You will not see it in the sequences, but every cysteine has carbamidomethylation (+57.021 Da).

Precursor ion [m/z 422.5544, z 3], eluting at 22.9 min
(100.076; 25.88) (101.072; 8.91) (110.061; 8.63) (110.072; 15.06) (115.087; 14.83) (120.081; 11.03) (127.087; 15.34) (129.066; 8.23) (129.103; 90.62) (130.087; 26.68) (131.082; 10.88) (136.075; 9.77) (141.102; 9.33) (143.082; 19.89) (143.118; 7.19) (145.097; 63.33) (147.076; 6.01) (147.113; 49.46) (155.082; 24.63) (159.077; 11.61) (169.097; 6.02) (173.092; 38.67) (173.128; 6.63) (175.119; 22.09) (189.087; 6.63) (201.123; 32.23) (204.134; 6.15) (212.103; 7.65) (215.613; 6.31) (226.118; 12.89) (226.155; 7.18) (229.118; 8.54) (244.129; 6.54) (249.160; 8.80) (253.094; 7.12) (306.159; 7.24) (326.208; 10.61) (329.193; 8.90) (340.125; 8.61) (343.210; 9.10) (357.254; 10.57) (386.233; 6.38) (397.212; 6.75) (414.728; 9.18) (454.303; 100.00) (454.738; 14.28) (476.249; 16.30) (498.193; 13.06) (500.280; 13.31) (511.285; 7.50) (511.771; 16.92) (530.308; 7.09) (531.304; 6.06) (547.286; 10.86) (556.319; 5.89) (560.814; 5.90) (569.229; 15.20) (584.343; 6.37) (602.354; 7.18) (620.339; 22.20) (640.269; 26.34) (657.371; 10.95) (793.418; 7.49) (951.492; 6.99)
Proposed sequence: ATAASASHDPPLK
P(correct): 99%
Next best: none
Modifications: none; Chemical formula: C54H88N16O19; Error: +0.2 ppm; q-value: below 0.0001; From protein: ATP synthase O subunit, mitochondrial (Esi_0136_0068, D7FJT6); Protein positions: 113-125; Species: Ectocarpus siliculosus
What each peak is:
(100.076; 25.88)[unassigned] (101.072; 8.91)[unassigned] (110.061; 8.63)[unassigned] (110.072; 15.06)[H immonium] (115.087; 14.83)[internal-AA-CO] (120.081; 11.03)[unassigned] (127.087; 15.34)[unassigned] (129.066; 8.23)[unassigned] (129.103; 90.62)[y1-H2O] (130.087; 26.68)[y1-NH3] (131.082; 10.88)[internal-AS-CO] (136.075; 9.77)[unassigned] (141.102; 9.33)[unassigned] (143.082; 19.89)[internal-AA] (143.118; 7.19)[unassigned] (145.097; 63.33)[a2] (147.076; 6.01)[unassigned] (147.113; 49.46)[y1] (155.082; 24.63)[b2-H2O] (159.077; 11.61)[internal-AS] (169.097; 6.02)[unassigned] (173.092; 38.67)[b2] (173.128; 6.63)[unassigned] (175.119; 22.09)[unassigned] (189.087; 6.63)[unassigned] (201.123; 32.23)[unassigned] (204.134; 6.15)[unassigned] (212.103; 7.65)[unassigned] (215.613; 6.31)[unassigned] (226.118; 12.89)[b3-H2O] (226.155; 7.18)[unassigned] (229.118; 8.54)[unassigned] (244.129; 6.54)[b3] (249.160; 8.80)[unassigned] (253.094; 7.12)[internal-HD] (306.159; 7.24)[unassigned] (326.208; 10.61)[unassigned] (329.193; 8.90)[unassigned] (340.125; 8.61)[internal-SHD] (343.210; 9.10)[unassigned] (357.254; 10.57)[y3] (386.233; 6.38)[unassigned] (397.212; 6.75)[y7++] (414.728; 9.18)[unassigned] (454.303; 100.00)[y4] (454.738; 14.28)[unassigned] (476.249; 16.30)[y9++] (498.193; 13.06)[unassigned] (500.280; 13.31)[unassigned] (511.285; 7.50)[unassigned] (511.771; 16.92)[y10++] (530.308; 7.09)[unassigned] (531.304; 6.06)[unassigned] (547.286; 10.86)[y11++] (556.319; 5.89)[unassigned] (560.814; 5.90)[unassigned] (569.229; 15.20)[unassigned] (584.343; 6.37)[unassigned] (602.354; 7.18)[unassigned] (620.339; 22.20)[unassigned] (640.269; 26.34)[unassigned] (657.371; 10.95)[unassigned] (793.418; 7.49)[y7] (951.492; 6.99)[y9]

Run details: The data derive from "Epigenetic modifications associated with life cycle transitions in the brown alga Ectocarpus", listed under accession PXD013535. Sample organism: Ectocarpus siliculosus. Proteolysis: trypsin. Instrument: Q Exactive HF-X (fragmentation by HCD).